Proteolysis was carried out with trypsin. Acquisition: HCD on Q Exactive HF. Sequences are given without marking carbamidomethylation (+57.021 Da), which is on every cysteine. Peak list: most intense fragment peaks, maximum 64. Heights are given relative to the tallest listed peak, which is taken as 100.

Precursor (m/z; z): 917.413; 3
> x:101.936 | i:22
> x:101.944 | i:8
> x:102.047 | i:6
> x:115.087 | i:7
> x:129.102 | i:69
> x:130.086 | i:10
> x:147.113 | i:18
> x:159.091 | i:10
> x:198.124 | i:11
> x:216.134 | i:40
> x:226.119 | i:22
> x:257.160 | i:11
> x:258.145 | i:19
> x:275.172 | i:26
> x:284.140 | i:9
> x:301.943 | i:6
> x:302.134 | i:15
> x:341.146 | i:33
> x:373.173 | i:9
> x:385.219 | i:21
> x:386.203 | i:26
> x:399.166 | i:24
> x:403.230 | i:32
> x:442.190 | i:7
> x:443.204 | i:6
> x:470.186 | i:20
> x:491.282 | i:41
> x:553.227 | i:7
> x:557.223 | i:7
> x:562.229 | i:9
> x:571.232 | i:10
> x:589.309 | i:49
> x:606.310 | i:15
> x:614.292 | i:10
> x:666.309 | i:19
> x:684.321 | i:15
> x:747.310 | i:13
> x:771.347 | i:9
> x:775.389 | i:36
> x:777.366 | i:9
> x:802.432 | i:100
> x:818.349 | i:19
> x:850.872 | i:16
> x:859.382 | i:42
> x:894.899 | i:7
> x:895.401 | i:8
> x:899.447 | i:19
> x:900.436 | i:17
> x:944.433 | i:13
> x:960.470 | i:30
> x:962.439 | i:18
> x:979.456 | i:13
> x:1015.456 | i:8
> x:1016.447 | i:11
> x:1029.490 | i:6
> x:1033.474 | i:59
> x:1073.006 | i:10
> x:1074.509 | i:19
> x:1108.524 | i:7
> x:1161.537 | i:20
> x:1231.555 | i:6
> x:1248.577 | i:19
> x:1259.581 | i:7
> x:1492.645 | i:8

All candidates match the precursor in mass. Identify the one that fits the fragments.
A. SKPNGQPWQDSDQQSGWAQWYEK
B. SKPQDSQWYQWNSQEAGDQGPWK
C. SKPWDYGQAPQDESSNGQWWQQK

C, i.e. SKPWDYGQAPQDESSNGQWWQQK. Matched b and y ion counts: 2 for A, 4 for B and 16 for C.

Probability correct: 0.99
Labelled peaks: {"y1-H2O": 129.10, "y1-NH3": 130.09, "y1": 147.11, "W immonium": 159.09, "b2-H2O": 198.12, "b2": 216.13, "int PQ": 226.12, "y2-H2O": 257.16, "y2-NH3": 258.15, "y2": 275.17, "int PW": 284.14, "int PQD": 341.15, "y3-H2O": 385.22, "y3-NH3": 386.20, "int PWD": 399.17, "y3": 403.23, "int WQQ": 443.20, "int PQDE": 470.19, "int PQDES": 557.22, "int PWDY": 562.23, "y4": 589.31, "b5": 614.29, "int PWDYGQ": 747.31, "y5": 775.39, "y14-NH3²⁺": 850.87, "y14²⁺": 859.38, "y15²⁺": 894.90, "y15²⁺ 13C": 895.40, "b8-H2O": 944.43, "y7": 960.47, "b8": 962.44, "b9-H2O": 1015.46, "b9-NH3": 1016.45, "b9": 1033.47, "y8": 1074.51, "y9": 1161.54, "y10-NH3": 1231.56, "y10": 1248.58, "y12": 1492.65}